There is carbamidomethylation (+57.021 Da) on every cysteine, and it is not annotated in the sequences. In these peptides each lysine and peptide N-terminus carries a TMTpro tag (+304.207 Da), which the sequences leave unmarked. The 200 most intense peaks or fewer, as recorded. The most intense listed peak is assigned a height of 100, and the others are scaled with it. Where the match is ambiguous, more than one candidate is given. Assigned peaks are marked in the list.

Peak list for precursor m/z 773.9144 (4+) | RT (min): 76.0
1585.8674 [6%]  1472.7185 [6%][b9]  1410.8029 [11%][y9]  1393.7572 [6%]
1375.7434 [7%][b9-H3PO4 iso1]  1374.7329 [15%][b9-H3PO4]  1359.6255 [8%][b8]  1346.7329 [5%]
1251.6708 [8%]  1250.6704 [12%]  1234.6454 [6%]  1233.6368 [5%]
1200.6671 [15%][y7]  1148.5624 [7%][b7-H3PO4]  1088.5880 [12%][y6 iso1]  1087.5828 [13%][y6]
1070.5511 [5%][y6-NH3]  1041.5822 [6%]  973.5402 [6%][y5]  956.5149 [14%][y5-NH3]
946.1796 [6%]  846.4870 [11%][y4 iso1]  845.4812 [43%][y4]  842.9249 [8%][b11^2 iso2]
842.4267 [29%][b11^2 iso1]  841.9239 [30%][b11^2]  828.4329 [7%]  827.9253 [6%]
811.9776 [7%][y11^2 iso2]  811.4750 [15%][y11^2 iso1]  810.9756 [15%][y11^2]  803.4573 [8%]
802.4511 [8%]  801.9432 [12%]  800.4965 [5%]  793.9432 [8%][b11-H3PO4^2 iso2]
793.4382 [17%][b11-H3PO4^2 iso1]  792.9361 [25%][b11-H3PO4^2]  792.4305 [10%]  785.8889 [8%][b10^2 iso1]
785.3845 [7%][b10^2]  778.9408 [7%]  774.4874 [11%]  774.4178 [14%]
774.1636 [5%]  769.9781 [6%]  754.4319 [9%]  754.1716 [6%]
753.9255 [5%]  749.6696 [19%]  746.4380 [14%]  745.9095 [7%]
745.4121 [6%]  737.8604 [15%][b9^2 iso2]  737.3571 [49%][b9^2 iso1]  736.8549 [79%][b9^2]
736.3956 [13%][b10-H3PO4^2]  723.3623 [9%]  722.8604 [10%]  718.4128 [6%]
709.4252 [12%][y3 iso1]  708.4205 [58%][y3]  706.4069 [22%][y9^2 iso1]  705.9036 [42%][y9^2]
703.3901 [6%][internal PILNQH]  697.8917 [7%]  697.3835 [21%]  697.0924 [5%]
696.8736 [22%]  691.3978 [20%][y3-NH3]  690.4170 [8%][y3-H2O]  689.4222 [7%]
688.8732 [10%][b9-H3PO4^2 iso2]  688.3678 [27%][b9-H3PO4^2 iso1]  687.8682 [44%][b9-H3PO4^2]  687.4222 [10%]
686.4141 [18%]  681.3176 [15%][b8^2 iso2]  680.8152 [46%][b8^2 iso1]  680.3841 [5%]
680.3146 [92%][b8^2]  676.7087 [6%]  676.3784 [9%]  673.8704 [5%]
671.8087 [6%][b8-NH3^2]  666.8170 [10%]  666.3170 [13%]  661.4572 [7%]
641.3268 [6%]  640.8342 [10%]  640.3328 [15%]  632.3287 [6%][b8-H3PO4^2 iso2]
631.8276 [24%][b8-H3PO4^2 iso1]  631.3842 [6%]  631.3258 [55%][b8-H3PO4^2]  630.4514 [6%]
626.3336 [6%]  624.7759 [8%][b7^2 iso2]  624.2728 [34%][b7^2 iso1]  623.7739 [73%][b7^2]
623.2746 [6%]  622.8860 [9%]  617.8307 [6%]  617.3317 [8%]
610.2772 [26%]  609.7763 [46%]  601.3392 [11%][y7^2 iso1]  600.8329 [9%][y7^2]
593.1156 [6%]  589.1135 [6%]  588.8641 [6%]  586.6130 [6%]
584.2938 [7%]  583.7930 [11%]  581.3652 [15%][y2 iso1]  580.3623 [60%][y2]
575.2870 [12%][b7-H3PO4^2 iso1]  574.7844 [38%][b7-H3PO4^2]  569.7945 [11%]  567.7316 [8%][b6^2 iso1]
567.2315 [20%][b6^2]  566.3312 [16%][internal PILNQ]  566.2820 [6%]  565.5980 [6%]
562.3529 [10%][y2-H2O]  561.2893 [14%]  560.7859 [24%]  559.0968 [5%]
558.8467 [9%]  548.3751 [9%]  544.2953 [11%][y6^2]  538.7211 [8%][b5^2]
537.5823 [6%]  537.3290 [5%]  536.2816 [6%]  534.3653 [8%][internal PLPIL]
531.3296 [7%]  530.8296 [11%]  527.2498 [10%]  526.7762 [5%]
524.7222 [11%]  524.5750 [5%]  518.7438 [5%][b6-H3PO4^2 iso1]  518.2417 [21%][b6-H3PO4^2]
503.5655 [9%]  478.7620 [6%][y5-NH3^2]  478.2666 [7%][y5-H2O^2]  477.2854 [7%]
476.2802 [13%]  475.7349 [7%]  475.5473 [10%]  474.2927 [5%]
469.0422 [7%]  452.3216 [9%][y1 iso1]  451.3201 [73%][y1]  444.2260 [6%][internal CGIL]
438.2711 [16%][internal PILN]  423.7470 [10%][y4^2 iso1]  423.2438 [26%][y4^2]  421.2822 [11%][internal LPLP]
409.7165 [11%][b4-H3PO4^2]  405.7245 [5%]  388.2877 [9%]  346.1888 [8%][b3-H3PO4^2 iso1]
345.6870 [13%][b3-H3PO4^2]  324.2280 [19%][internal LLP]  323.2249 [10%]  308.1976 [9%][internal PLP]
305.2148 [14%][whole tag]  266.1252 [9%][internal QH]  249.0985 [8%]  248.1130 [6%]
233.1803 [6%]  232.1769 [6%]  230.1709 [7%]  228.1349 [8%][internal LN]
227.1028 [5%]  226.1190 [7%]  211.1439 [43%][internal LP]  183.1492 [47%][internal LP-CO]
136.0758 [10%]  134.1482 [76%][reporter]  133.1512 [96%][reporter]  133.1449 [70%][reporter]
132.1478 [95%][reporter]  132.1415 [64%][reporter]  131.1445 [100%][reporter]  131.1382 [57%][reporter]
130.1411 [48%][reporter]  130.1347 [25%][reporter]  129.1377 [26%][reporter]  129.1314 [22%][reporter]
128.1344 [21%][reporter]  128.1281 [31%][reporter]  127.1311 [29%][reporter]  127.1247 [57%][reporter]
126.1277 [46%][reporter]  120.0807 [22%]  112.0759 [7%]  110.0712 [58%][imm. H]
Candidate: RCS(+79.97)QCGILLPLPILNQHQEK, high
Explained intensity: 74% | From protein: XIAP-associated factor 1 (XAF1, Q6GPH4) | Protein positions: 266-285 | Taxon: Homo sapiens | Stretches of unproven order: R1-C5, P12-I13

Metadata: Sample origin: Homo sapiens. Sample conditions: strain: HEC-50B; material: cells; time: 12 days culture; extract: phosphopeptides (Fe-NTA enrichment); mixed conditions: wild type and MAPK14 knockout, 2D monolayer and 3D spheroid; fraction: 2. The protein sample was treated with trypsin for digestion. Instrument and fragmentation method: Orbitrap Exploris 480, HCD.